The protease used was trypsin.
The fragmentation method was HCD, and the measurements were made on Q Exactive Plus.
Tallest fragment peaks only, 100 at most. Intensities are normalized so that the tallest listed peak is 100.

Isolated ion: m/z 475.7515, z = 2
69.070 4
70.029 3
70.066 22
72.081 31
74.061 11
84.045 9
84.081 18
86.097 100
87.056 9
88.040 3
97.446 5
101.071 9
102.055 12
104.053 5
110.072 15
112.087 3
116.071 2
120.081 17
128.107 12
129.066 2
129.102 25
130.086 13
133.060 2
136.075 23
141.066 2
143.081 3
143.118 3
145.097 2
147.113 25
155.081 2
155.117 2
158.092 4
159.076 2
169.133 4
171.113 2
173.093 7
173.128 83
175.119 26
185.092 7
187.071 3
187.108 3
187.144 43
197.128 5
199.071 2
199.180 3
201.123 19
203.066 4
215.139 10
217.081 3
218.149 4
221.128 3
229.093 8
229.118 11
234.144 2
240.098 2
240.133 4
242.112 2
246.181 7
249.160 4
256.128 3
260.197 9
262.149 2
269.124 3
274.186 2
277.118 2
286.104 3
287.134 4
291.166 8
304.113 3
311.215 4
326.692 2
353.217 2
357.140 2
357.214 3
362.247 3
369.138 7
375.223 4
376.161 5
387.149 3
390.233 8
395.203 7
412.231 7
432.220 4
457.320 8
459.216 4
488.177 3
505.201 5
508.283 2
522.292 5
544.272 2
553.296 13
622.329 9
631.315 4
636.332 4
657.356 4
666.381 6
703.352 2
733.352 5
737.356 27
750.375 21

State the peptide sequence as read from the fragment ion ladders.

The uncharged mass of the precursor at m/z 475.7515 (2+) is 949.488 Da.

y series, read from the C-terminus, beginning at water plus a proton (19.018):
y1 147.113: +128.095 = K
y2 246.181: +99.068 = V
y3 375.223: +129.042 = E
y4 522.292: +147.069 = F
y5 636.332: +114.040 = N
y6 750.375: +114.043 = N
From the final y ion to the whole peptide (MH+): 200.12 = maybe L/I + S, or T + V; order not shown

Together the steps give (200.12 Da)NNFEVK, with each open stretch written as its mass.

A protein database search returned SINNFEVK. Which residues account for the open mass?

Gap 200.12 -> SI (200.116)
The peptide's calculated mass is 949.487 Da.

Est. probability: 0.99
Matched peaks:
imm(L/I) 86.097
a2 173.128
imm(V) 72.081
y1 147.113
y1-H2O 129.102
y6 750.375
b2 201.123
imm(K-NH3) 84.081
imm(F) 120.081
y1-NH3 130.086
imm(E) 102.055
imm(N) 87.056
imm(E-H2O) 84.045
y2 246.181
internal-NNFE 505.201
internal-NNF 376.161
y4 522.292
y6-NH3 733.352
y3 375.223
y5 636.332
y3-H2O 357.214
Another precursor seems to contribute: TLDNLGYR (2+, m/z 476.25): y1 175.119, b2 215.139, y3 395.203, y4 508.283, y5 622.329, y6 737.356